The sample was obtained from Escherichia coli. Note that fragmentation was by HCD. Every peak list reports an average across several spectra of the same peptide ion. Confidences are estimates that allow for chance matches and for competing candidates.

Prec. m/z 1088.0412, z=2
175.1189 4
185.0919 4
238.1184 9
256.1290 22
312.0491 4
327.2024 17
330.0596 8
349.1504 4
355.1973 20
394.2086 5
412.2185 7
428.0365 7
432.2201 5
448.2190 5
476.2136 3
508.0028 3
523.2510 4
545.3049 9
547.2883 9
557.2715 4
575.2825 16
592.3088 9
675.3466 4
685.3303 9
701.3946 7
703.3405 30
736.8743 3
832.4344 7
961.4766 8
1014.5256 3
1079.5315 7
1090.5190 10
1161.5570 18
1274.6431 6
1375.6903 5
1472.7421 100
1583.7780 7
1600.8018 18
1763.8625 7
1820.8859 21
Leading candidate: PSAVGYQPTLAEEMGVLQER [99%]
Intensity explained: 92%
Cleavages seen: 16 of 19
From protein: ATP synthase subunit beta (atpD, P0ABB4)
Location: 263-282
Residues the ladder does not order: P1-S2, G15-V16, Q18-E19
Annotation: 175.1189 y1; 185.0919 b2; 238.1184 b3-H2O; 256.1290 b3; 327.2024 a4; 349.1504 int(GYQ); 355.1973 b4; 394.2086 b5-H2O; 412.2185 b5; 432.2201 y3; 448.2190 int(VGYQ); 545.3049 y4; 547.2883 a6; 557.2715 b6-H2O; 575.2825 b6; 675.3466 a7; 685.3303 b7-H2O; 701.3946 y6; 703.3405 b7; 736.8743 y13++; 832.4344 y7; 961.4766 y8; 1014.5256 b10; 1079.5315 parent-NH3++; 1090.5190 y9; 1161.5570 y10; 1274.6431 y11; 1375.6903 y12; 1472.7421 y13; 1583.7780 y14-NH3; 1600.8018 y14; 1763.8625 y15; 1820.8859 y16